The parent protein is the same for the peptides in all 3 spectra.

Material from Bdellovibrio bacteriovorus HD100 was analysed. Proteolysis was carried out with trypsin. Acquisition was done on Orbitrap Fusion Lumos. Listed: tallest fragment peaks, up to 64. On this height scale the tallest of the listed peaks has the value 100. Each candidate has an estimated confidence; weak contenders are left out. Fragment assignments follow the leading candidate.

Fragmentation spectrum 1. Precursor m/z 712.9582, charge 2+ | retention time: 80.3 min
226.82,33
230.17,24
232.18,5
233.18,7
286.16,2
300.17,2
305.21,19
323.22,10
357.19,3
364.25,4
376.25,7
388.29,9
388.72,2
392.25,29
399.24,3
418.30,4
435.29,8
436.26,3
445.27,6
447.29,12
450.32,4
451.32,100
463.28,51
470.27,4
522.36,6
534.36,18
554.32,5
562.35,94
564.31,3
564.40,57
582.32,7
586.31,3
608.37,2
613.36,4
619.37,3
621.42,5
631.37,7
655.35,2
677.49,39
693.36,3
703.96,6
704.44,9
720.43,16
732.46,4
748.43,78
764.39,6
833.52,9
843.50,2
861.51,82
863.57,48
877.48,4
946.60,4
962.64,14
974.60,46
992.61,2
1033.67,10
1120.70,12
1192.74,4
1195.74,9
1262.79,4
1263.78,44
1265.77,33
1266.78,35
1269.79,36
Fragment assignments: y1 +K[TMTpro] 451.32 | y2 +I 564.40 | y3 +L 677.49 | y4 +W 863.57 | y5 +V 962.64 | y6 +A 1033.67 | b1 +[TMTpro]-S 392.25 | b2 +A 463.28 | b3 +V 562.35 | b4 +W 748.43 | b5 +L 861.51 | b6 +I 974.60 | b2-H2O 445.27 | b5-H2O 843.50 | a1 364.25 | a2 435.29 | a3 534.36 | a4 720.43 | a5 833.52 | a6 946.60 | precursor-H2O++ 703.96 | precursor-NH3++ 704.44 | internal-VW 286.16 | internal-WL 300.17 | internal-AVW 357.19 | internal-VWL 399.24 | internal-AVWL 470.27 | tag ion 305.21
Rank 1: [TMTpro]-SAVWLIK[TMTpro] (confidence 98%)

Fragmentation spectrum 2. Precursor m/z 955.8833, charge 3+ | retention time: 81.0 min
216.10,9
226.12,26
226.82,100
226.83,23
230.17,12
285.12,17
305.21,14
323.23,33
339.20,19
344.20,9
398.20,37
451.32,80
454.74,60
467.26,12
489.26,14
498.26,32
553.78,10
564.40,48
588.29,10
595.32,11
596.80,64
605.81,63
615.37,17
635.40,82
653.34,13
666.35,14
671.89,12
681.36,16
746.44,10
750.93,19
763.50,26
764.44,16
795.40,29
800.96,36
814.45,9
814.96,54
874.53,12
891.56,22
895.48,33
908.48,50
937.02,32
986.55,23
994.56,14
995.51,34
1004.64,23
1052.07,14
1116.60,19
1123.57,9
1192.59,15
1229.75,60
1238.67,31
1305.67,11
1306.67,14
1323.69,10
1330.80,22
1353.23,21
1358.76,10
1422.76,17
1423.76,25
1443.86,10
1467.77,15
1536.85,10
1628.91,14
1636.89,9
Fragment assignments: y1 +K[TMTpro] 451.32 | y2 +I 564.40 | y4 +QA 763.50 | y5 +Q 891.56 | y6 +L 1004.64 | y8 +PQ 1229.75 | y8++ 615.37 | y9 +T 1330.80 | y10 +I 1443.86 | b3 +[TMTpro]-QTM[Oxidation] 681.36 | b4 +N 795.40 | b5 +L 908.48 | b6 +S 995.51 | b7 +Q 1123.57 | b9 +SL 1323.69 | b10 +V 1422.76 | b12 +IT 1636.89 | y5-NH3 874.53 | b8-H2O 1192.59 | b9-H2O 1305.67 | b9-NH3 1306.67 | b10-CH4SO 1358.76 | internal-PQL 339.20 | internal-PQLQ 467.26 | internal-PQLQQ 595.32 | internal-PQLQQA 666.35 | tag ion 305.21 | b10 isotope 1423.76
Rank 1: [TMTpro]-QTM[Oxidation]NLSQSLVITPQLQQAIK[TMTpro] (confidence 99%)

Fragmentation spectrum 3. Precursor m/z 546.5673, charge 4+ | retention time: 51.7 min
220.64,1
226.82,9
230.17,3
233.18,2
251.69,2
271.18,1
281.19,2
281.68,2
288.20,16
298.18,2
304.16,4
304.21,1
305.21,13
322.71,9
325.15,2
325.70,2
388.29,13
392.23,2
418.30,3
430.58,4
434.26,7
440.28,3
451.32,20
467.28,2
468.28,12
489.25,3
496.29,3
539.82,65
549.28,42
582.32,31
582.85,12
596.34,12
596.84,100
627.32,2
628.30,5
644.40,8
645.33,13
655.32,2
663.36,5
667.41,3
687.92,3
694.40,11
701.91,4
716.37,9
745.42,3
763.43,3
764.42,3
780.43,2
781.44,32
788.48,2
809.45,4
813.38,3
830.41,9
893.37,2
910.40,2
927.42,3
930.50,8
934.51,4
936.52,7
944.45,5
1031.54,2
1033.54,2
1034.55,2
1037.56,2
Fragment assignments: y1 +K[TMTpro] 451.32 | y3 +DQ 694.40 | y4 +S 781.44 | y6++ +PL 496.29 | b1 +[TMTpro]-E 434.26 | b2 +D 549.28 | b4++ +PK[TMTpro] 539.82 | b5++ +N 596.84 | b7++ +PL 701.91 | b8++ +S 745.42 | y2-NH3++ 281.68 | y4-H2O 763.43 | y4-NH3 764.42 | internal-PLS 298.18 | internal-PK[TMTpro]N 644.40 | tag ion 305.21
Rank 1: [TMTpro]-EDPK[TMTpro]NPLSDQK[TMTpro] (confidence 99%)
Apparently also in the isolation window: [TMTpro]-YNLNNAQNDLR/3 at m/z 546.96, with y2 288.20 | b2 582.32 | y5 645.33 | y6 716.37 | b4 809.45 | y7 830.41 | y8 944.45

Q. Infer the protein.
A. RNA polymerase sigma-54 factor (rpoN, Q6MPK9).

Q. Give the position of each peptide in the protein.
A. QTMNLSQSLVITPQLQQAIK (5-24), SAVWLIK (326-332), EDPKNPLSDQK (432-442).

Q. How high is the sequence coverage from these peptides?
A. Of the 478 residues in the protein, the peptides cover 38, or 8%.